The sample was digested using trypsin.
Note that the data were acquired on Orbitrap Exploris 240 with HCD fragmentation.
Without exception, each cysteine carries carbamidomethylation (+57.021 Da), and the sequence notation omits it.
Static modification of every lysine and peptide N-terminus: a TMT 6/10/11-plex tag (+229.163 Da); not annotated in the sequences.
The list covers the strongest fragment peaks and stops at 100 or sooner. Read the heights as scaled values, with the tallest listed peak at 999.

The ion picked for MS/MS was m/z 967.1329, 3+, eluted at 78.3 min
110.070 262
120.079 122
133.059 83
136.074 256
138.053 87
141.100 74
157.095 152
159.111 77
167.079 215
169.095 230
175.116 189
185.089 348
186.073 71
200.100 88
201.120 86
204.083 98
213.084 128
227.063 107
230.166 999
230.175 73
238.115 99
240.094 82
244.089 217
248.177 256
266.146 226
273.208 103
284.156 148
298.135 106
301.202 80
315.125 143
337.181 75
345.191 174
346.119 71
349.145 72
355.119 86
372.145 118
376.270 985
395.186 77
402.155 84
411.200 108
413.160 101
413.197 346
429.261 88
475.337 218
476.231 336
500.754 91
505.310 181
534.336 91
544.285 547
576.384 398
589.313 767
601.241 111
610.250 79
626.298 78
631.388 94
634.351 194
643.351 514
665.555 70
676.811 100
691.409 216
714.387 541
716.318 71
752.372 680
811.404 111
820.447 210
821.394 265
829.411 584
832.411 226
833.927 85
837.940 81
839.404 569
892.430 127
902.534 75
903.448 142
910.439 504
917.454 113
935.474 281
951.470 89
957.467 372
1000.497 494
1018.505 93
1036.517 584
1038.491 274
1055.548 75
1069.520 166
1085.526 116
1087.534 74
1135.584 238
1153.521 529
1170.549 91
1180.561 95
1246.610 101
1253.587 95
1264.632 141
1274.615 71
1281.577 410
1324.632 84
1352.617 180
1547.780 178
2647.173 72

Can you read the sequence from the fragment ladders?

The precursor at m/z 967.1329 with charge 3+ has a neutral mass of 2898.377 Da.

y ions, from the C-terminus, starting at water plus a proton (19.018):
y1 376.270: +357.252 = K(+229.16)
y2 475.337: +99.067 = V
y3 576.384: +101.047 = T
y4 691.409: +115.025 = D
y5 820.447: +129.038 = E
y6 935.474: +115.027 = D
y7 1036.517: +101.043 = T
y8 1135.584: +99.067 = V
y9 1264.632: +129.048 = E
y? 1547.780: +283.148 = tentatively P + W, order unknown
From the end of the y ladder to the whole peptide (MH+): 1351.60 = unidentified residues

b ladder (N-terminus first), start = proton (1.007):
b1 345.191: +344.184 = D with the terminal +229.16
b2 476.231: +131.040 = M
b3 589.313: +113.082 = L/I
b4 752.372: +163.059 = Y
b5 839.404: +87.032 = S
b6 910.439: +71.035 = A
b7 1038.491: +128.052 = Q
b8 1153.521: +115.030 = D
b9 1281.577: +128.056 = Q
b10 1352.617: +71.040 = A

From these steps alone: DMLYSAQDQA<283.148>EVTDEDTVK. Read L as L or I.

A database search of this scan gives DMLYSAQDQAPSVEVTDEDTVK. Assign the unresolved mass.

283.148 Da is PSV, whose residues add up to 283.153.
The whole peptide comes to 2898.421 Da, against 2898.377 measured.

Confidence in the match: 99%
What each peak is: 136.074 (imm Y) | 230.166 (intact tag) | 266.146 (PSV-18 internal) | 284.156 (PSV internal) | 315.125 (AQD internal) | 345.191 (b1) | 346.119 (TDE internal) | 372.145 (QDQ internal) | 376.270 (y1) | 402.155 (SAQD internal) | 413.197 (PSVE internal) | 475.337 (y2) | 476.231 (b2) | 576.384 (y3) | 589.313 (b3) | 691.409 (y4) | 752.372 (b4) | 811.404 (a5) | 820.447 (y5) | 821.394 (b5-18) | 839.404 (b5) | 892.430 (b6-18) | 910.439 (b6) | 935.474 (y6) | 1018.505 (y7-18) | 1036.517 (y7) | 1038.491 (b7) | 1135.584 (y8) | 1153.521 (b8) | 1246.610 (y9-18) | 1253.587 (a9) | 1264.632 (y9) | 1281.577 (b9) | 1352.617 (b10) | 1547.780 (y12)